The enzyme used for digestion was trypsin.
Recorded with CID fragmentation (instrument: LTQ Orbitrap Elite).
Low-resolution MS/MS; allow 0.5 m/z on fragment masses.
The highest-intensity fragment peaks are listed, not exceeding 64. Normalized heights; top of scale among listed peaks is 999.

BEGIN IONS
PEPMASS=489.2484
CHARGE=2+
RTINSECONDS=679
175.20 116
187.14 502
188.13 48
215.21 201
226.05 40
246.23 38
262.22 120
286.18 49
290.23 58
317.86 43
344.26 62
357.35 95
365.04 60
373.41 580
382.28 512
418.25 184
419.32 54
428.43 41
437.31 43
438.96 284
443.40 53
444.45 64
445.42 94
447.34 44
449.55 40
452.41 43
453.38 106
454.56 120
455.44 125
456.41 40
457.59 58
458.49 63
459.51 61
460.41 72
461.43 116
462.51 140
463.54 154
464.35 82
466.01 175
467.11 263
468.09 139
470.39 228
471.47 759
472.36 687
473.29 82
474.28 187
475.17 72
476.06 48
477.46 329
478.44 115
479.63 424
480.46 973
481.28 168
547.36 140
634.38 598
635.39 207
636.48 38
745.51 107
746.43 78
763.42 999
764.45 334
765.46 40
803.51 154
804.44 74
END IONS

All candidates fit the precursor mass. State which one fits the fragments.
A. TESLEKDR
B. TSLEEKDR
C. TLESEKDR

C: TLESEKDR.

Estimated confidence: confident, 99%
Labelled peaks:
175.20 y1
187.14 a2
215.21 b2
290.23 y2
317.86 y5²⁺
344.26 b3
382.28 y6²⁺
418.25 y3
419.32 y3 iso1
438.96 y7²⁺
480.46 precursor-H2O²⁺
547.36 y4
634.38 y5
635.39 y5 iso1
763.42 y6
764.45 y6 iso1
803.51 b7
804.44 b7 iso1